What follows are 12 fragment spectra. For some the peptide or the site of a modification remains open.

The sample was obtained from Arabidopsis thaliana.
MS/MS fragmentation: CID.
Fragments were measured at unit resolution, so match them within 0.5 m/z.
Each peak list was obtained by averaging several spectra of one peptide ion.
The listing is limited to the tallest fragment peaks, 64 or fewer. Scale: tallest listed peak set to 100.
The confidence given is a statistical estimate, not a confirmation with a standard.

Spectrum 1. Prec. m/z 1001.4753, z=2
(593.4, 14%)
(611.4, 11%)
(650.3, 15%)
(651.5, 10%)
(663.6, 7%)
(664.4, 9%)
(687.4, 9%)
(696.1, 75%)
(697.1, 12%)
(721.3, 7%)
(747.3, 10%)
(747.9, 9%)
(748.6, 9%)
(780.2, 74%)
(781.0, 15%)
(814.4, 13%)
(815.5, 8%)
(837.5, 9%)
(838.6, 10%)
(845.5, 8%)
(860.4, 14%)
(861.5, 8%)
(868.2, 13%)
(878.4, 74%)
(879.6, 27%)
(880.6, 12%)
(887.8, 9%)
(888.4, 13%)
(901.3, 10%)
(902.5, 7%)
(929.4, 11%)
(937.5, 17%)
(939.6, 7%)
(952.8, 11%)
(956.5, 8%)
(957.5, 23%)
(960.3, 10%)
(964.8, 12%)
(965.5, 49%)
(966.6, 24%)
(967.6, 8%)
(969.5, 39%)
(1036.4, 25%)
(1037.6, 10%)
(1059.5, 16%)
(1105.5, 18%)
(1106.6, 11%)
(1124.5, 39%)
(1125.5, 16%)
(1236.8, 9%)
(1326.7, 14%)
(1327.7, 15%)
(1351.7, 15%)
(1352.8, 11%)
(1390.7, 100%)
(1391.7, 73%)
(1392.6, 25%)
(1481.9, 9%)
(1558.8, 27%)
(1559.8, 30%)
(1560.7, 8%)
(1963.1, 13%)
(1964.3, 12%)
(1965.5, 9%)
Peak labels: 1124.5 -> y10+ | 1391.7 -> y13+ | 1559.8 -> y15+ | 780.2 -> y15++ | 888.4 -> y17++ | 611.4 -> b6+ | 878.4 -> b9+ | 965.5 -> b10+ | 1036.4 -> b11+ | 593.4 -> b6-H2O+ | 747.3 -> b8-H2O+ | 860.4 -> b9-H2O+ | 1105.5 -> b12-H2O+ | 861.5 -> b9-H2O+ iso1 | 1106.6 -> b12-H2O+ iso1 | 1125.5 -> y10+ iso1 | 1392.6 -> y13+ iso1 | 1560.7 -> y15+ iso1
Leading candidate: LLSEPAPGISASPSEEN(+0.98)M(+15.99)R
How sure: 90%

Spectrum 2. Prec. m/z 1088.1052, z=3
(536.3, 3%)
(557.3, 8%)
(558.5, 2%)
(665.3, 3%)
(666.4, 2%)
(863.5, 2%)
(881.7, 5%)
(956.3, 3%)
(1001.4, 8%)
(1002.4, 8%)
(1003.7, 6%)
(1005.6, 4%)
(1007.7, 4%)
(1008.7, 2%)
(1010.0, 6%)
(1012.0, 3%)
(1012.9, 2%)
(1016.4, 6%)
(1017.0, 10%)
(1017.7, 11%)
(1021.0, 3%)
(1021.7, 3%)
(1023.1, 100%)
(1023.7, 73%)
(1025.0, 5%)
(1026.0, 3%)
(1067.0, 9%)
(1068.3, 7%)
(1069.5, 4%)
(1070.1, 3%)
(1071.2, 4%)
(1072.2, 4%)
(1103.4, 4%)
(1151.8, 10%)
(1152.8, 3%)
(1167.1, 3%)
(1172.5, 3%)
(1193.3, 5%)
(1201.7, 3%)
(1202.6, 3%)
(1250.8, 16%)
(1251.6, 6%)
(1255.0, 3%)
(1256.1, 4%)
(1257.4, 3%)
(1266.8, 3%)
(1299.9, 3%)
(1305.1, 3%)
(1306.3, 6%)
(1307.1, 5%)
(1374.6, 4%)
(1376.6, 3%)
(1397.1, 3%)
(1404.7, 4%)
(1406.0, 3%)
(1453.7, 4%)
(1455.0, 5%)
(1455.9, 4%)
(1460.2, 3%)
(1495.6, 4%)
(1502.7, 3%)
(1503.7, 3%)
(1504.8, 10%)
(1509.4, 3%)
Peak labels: 557.3 -> y4+ | 1151.8 -> y18++ | 536.3 -> b5+ | 665.3 -> b6+ | 1257.4 -> b10+ | 1167.1 -> y19-H3PO4++ | 1250.8 -> y20-H3PO4++ | 1453.7 -> y24-H3PO4++ | 1017.0 -> b17-H3PO4++ | 1255.0 -> b21-H3PO4++ | 1495.6 -> b25-H3PO4++ | 558.5 -> y4+ iso1
Leading candidate: (+28.03)-ETGGYES(+79.97)ES(+79.97)EEDELEEEAEEFVPEK(+28.03)K(+28.03)
How sure: 90%

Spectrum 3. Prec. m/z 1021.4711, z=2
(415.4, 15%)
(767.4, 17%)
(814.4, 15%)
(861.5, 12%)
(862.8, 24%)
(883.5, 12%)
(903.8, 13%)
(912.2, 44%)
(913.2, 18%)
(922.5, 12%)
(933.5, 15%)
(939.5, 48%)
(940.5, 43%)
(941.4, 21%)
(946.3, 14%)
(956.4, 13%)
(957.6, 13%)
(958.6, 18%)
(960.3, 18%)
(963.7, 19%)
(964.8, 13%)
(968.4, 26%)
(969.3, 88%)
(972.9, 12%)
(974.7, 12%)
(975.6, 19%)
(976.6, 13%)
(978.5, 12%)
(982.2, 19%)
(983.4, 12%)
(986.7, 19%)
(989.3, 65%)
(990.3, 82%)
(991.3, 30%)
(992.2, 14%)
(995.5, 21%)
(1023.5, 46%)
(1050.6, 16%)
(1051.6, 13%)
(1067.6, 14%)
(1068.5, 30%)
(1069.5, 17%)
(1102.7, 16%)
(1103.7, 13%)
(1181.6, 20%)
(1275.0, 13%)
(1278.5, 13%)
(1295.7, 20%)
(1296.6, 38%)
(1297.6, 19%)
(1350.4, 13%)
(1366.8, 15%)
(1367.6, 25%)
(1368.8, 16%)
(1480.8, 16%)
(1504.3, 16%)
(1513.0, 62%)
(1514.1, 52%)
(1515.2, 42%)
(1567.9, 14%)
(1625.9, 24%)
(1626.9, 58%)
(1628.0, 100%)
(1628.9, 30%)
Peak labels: 883.5 -> y7+ | 940.5 -> y8+ | 1068.5 -> y9+ | 1181.6 -> y10+ | 1296.6 -> y11+ | 1367.6 -> y12+ | 1480.8 -> y13+ | 1567.9 -> y14+ | 861.5 -> b8+ | 974.7 -> b9+ | 1102.7 -> b10+ | 922.5 -> y8-H2O+ | 941.4 -> y8+ iso1 | 1069.5 -> y9+ iso1 | 1103.7 -> b10+ iso1 | 1297.6 -> y11+ iso1 | 1368.8 -> y12+ iso1
Leading candidate: VFEVSLADLQGDEDN(+0.98)AYR
How sure: 80%
Alternatives: VFEVSLADLQ(+0.98)GDEDNAYR (confidence 15%)
Positional isomers that this scan does not fully resolve.

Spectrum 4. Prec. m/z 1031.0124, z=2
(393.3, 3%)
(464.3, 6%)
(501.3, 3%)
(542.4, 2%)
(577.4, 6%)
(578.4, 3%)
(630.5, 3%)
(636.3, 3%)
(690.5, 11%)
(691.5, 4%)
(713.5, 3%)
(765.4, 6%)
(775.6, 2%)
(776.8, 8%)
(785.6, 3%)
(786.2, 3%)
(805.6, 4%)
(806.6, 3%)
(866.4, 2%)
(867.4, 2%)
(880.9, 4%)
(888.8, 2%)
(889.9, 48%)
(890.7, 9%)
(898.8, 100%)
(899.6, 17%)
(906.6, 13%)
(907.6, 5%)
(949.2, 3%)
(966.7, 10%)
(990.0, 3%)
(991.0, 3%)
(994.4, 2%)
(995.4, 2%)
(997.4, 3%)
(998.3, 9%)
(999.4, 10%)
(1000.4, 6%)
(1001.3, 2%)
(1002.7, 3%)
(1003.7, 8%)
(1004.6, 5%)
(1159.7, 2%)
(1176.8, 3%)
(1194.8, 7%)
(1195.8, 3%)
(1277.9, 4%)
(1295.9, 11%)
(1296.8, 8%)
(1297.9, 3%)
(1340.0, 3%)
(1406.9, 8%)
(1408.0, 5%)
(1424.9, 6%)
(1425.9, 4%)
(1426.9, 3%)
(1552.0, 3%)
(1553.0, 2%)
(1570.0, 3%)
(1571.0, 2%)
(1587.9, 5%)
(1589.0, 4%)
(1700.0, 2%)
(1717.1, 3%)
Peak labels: 393.3 -> y3+ | 464.3 -> y4+ | 577.4 -> y5+ | 690.5 -> y6+ | 805.6 -> y7+ | 906.6 -> y8+ | 1700.0 -> y14+ | 898.8 -> y15++ | 1003.7 -> y9-H2O+ | 1159.7 -> y10-H2O+ | 889.9 -> y15-H2O++ | 636.3 -> b5-H2O+ | 765.4 -> b6-H2O+ | 866.4 -> b7-H2O+ | 578.4 -> y5+ iso1 | 691.5 -> y6+ iso1 | 806.6 -> y7+ iso1 | 907.6 -> y8+ iso1
Leading candidate: YTPEYETK(+28.03)DTDILAAFR
How sure: 99%

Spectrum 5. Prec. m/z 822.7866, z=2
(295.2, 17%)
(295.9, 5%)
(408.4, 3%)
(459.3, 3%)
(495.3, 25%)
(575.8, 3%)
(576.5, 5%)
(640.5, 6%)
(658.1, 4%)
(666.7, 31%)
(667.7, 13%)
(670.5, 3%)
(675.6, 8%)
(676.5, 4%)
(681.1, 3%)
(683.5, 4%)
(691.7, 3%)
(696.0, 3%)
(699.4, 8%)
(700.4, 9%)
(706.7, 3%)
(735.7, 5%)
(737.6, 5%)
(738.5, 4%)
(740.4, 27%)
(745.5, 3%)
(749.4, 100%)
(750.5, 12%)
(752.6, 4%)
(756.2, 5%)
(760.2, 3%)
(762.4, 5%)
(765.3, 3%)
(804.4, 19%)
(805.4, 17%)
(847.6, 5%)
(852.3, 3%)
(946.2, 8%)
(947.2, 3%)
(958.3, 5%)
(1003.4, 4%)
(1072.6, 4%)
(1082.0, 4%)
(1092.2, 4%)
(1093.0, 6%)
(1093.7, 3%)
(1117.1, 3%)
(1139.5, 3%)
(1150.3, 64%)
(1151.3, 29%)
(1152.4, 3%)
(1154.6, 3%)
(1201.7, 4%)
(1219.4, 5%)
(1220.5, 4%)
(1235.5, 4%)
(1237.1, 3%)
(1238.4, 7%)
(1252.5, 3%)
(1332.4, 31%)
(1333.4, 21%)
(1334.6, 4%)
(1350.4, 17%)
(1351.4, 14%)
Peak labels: 295.2 -> y2+ | 495.3 -> y4+ | 699.4 -> y6+ | 946.2 -> b7+ | 1003.4 -> b8+ | 1150.3 -> b9+ | 1350.4 -> b11+ | 1139.5 -> b10-H3PO4+ | 1219.4 -> b10-H2O+ | 1252.5 -> b11-H3PO4+ | 1332.4 -> b11-H2O+ | 947.2 -> b7+ iso1 | 1151.3 -> b9+ iso1 | 1220.5 -> b10-H2O+ iso1 | 1333.4 -> b11-H2O+ iso1 | 1351.4 -> b11+ iso1
Leading candidate: (+28.03)-EES(+79.97)DDDM(+15.99)GFSLFE
How sure: 90%

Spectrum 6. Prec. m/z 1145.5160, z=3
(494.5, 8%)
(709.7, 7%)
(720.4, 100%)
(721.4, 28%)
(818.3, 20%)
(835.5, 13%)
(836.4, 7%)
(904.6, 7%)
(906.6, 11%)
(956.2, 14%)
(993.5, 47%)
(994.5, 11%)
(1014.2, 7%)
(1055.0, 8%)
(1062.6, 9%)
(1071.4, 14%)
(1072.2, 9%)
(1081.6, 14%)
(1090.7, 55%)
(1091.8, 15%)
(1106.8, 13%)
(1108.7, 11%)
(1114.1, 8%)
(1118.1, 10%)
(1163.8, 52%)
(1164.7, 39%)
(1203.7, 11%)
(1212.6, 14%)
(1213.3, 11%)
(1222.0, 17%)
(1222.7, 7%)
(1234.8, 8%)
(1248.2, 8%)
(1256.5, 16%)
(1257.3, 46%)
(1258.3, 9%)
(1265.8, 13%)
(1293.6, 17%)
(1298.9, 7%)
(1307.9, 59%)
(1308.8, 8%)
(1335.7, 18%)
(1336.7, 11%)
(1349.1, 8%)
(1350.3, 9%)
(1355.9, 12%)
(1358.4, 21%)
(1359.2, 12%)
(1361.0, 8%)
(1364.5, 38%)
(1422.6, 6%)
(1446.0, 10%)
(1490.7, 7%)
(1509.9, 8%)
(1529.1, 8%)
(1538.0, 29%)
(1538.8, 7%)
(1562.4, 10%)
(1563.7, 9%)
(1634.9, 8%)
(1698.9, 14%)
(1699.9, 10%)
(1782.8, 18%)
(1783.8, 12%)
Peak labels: 494.5 -> y4+ | 720.4 -> y6+ | 835.5 -> y7+ | 906.6 -> y8+ | 993.5 -> y9+ | 1163.8 -> y11+ | 1234.8 -> y12+ | 1335.7 -> y13+ | 1071.4 -> y20++ | 1293.6 -> b12+ | 1782.8 -> b17+ | 1222.0 -> b23++ | 1358.4 -> b26++ | 1634.9 -> y15-H2O+ | 1014.2 -> y19-H2O++ | 1062.6 -> y20-H2O++ | 1509.9 -> y28-H2O++ | 1212.6 -> b23-H2O++ | 1349.1 -> b26-H2O++ | 721.4 -> y6+ iso1 | 836.4 -> y7+ iso1 | 1164.7 -> y11+ iso1 | 1336.7 -> y13+ iso1 | 1783.8 -> b17+ iso1
Leading candidate: (+28.03)-SGEPPSYLTGEFPGDYGW(+15.99)DTAGLSADPETFAR
How sure: 90%

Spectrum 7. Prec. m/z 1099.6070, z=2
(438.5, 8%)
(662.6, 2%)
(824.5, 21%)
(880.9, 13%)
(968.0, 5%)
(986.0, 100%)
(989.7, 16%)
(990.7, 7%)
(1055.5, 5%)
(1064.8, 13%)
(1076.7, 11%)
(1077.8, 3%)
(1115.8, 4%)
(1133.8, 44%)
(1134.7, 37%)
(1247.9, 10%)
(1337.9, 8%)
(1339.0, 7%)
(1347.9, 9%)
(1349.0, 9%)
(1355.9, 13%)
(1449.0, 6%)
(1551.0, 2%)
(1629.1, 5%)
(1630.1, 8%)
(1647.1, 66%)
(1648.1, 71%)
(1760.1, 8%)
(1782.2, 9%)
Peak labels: 990.7 -> y8+ | 1077.8 -> y9+ | 1134.7 -> y10+ | 1247.9 -> y11+ | 1551.0 -> y14+ | 1648.1 -> y15+ | 824.5 -> y15++ | 880.9 -> y16++ | 986.0 -> y18++ | 438.5 -> b4+ | 1064.8 -> b10+ | 1355.9 -> b13+ | 1782.2 -> b17+ | 1630.1 -> y15-H2O+ | 1337.9 -> b13-H2O+
Leading candidate: NLPILPTTTIGSFPQ(+0.98)TVELR
How sure: 99%

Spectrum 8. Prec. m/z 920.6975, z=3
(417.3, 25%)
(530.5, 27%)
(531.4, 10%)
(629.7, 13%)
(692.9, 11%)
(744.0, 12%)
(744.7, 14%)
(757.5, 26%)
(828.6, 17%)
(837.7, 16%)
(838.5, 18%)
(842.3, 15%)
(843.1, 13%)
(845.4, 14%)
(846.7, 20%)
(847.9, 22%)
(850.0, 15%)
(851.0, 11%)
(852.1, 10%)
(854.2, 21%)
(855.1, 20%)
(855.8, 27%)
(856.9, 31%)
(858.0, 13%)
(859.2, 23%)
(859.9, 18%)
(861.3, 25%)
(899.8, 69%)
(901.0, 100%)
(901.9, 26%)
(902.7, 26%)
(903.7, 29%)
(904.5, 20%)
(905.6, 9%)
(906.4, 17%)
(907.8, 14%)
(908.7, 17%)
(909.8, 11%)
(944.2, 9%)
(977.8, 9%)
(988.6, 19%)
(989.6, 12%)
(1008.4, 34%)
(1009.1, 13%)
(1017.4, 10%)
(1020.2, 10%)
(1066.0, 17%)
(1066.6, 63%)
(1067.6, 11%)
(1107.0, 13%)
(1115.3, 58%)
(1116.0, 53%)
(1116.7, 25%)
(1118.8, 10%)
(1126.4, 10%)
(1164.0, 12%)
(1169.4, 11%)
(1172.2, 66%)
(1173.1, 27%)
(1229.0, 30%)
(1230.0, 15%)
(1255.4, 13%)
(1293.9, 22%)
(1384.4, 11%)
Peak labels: 1126.4 -> b9+ | 1255.4 -> b10+ | 1384.4 -> b11+ | 692.9 -> b11++ | 757.5 -> b12++ | 944.2 -> b15++ | 1008.4 -> b16++ | 1066.0 -> b17++ | 1115.3 -> b18++ | 1172.2 -> b19++ | 1229.0 -> b20++ | 1066.6 -> b18-H3PO4++
Leading candidate: (+28.03)-K(+28.03)NDAS(+79.97)DDEDEEEEEDEDVINQ(+0.98)K(+28.03)
How sure: 65%
Alternatives: (+28.03)-K(+28.03)N(+0.98)DAS(+79.97)DDEDEEEEEDEDVINQK(+28.03) (confidence 25%); (+28.03)-K(+28.03)NDAS(+79.97)DDEDEEEEEDEDVIN(+0.98)QK(+28.03) (confidence 10%)
Positional isomers that this scan does not fully resolve.

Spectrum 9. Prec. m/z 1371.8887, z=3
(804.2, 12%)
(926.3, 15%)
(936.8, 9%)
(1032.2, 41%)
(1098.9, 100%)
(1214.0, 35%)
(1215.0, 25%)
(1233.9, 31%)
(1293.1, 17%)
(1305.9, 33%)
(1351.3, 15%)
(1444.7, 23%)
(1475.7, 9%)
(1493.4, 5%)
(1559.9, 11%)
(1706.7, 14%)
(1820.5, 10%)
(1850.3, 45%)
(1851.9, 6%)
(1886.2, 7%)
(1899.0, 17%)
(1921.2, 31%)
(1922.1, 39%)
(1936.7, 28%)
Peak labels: 1098.9 -> y18++ | 1214.0 -> y20++ | 1706.7 -> y28++ | 1850.3 -> y31++ | 1233.9 -> y31+++ | 1899.0 -> y32++ | 1851.9 -> y15-NH3+ | 1032.2 -> y17-H2O++ | 1475.7 -> b14-H3PO4+ | 1820.5 -> b17-H3PO4+
Leading candidate: (+28.03)-FAAPSSLS(+79.97)EDDDDDDDDDPDYVEEEEEPLVSHRPR
How sure: 40%
Alternatives: (+28.03)-FAAPSS(+79.97)LSEDDDDDDDDDPDYVEEEEEPLVSHRPR (confidence 25%); (+28.03)-FAAPS(+79.97)SLSEDDDDDDDDDPDYVEEEEEPLVSHRPR (confidence 20%)
Positional isomers that this scan does not fully resolve.

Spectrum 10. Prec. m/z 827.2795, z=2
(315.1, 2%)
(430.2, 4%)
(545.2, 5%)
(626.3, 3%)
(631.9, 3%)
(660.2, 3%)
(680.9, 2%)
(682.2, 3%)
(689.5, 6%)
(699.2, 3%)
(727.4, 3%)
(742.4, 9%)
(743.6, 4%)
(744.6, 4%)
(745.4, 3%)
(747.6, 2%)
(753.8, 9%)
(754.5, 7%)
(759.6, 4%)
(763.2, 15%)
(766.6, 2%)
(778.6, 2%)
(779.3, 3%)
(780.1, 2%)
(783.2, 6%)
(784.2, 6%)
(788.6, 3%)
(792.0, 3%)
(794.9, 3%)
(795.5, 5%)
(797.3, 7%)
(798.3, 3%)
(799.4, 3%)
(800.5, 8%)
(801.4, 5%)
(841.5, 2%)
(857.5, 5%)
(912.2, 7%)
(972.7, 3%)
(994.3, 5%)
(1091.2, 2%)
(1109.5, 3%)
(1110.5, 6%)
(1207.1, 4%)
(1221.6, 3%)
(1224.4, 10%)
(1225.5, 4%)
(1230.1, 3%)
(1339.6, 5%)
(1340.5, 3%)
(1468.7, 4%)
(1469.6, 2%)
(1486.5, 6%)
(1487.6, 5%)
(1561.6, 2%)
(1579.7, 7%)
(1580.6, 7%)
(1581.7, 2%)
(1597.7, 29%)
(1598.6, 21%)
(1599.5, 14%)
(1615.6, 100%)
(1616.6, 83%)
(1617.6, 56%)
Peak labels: 994.3 -> y8+ | 1109.5 -> y9+ | 1224.4 -> y10+ | 1339.6 -> y11+ | 727.4 -> y12++ | 315.1 -> b3+ | 430.2 -> b4+ | 545.2 -> b5+ | 660.2 -> b6+ | 1225.5 -> y10+ iso1 | 1340.5 -> y11+ iso1
Leading candidate: (+28.03)-DGNDDDDDDDDEDK(+28.03)
How sure: 90%

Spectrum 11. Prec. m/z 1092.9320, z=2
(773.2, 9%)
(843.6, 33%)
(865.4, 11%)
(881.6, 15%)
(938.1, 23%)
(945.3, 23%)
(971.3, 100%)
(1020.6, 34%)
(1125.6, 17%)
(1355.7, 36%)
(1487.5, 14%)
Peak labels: 945.3 -> y8+ | 843.6 -> b6+ | 1125.6 -> b8+ | 1355.7 -> b10+
Leading candidate: (+42.01)-KEEK(+28.03)EES(+79.97)DDDMGFSLFE
How sure: 35%
Alternatives: (+42.01)-K(+28.03)EEKEES(+79.97)DDDMGFSLFE (confidence 35%); (+42.01)-KEEK(+28.03)EESDDDMGFS(+79.97)LFE (confidence 10%); K(+42.01)EEK(+28.03)EES(+79.97)DDDMGFSLFE (confidence 5%)
Positional isomers that this scan does not fully resolve.

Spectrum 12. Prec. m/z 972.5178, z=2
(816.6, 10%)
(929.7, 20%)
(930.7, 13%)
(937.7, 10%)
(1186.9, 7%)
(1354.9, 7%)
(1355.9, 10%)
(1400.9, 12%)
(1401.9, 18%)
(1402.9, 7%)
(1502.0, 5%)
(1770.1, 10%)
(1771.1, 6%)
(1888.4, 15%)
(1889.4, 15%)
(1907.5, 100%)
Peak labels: 816.6 -> y8+ | 929.7 -> y9+ | 1186.9 -> y12+ | 1502.0 -> y15+ | 1770.1 -> b18+ | 930.7 -> y9+ iso1 | 1771.1 -> b18+ iso1
Leading candidate: EVTIVN(+0.98)TGTVLQ(+0.98)VGDGIAR
How sure: 90%